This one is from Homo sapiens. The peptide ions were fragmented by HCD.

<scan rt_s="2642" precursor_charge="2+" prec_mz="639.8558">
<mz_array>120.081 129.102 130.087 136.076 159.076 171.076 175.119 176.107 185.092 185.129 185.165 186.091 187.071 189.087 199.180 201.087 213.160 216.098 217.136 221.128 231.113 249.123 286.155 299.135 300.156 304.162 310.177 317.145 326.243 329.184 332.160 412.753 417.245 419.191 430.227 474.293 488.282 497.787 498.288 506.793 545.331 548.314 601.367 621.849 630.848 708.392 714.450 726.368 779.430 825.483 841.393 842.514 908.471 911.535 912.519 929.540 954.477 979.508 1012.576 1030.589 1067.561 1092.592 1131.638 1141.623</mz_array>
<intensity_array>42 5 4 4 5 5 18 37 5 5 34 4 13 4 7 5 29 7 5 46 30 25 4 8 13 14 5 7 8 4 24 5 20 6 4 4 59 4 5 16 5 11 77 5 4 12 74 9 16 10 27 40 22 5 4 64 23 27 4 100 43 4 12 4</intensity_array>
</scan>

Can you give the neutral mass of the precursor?
It comes to 1277.697 Da, via (m/z − 1.00728) × 2.

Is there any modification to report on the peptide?
No, none to report.

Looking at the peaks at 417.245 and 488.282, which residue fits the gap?
The gap comes to 71.037. The residue that fits is alanine (A), residue mass 71.037.

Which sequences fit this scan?
FTTSQLLALER (confidence 99%)

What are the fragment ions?
120.081 = immonium F | 171.076 = internal TS-H2O | 175.119 = y1 | 185.129 = internal LA | 189.087 = internal TS | 216.098 = internal SQ | 221.128 = a2 | 231.113 = b2-H2O | 249.123 = b2 | 286.155 = y2-H2O | 299.135 = internal TSQ-H2O | 304.162 = y2 | 317.145 = internal TSQ | 329.184 = internal SQL | 332.160 = b3-H2O | 412.753 = y7-H2O^2 | 417.245 = y3 | 419.191 = b4-H2O | 430.227 = internal TSQL | 488.282 = y4 | 506.793 = y9-H2O^2 | 601.367 = y5 | 630.848 = prec-H2O^2 | 714.450 = y6 | 825.483 = y7-NH3 | 842.514 = y7 | 911.535 = y8-H2O | 912.519 = y8-NH3 | 929.540 = y8 | 1012.576 = y9-H2O | 1030.589 = y9 | 1131.638 = y10

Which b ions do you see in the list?
b2.

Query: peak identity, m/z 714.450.
The annotation at m/z 714.450 is y6, which stands for the last 6 residues (LLALER), charge 1+.

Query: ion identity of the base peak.
The ion at m/z 1030.589 is y9, corresponding to the last 9 residues (TSQLLALER), charge 1+.

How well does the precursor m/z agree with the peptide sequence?
Computed m/z 639.8563, giving -0.7 ppm error.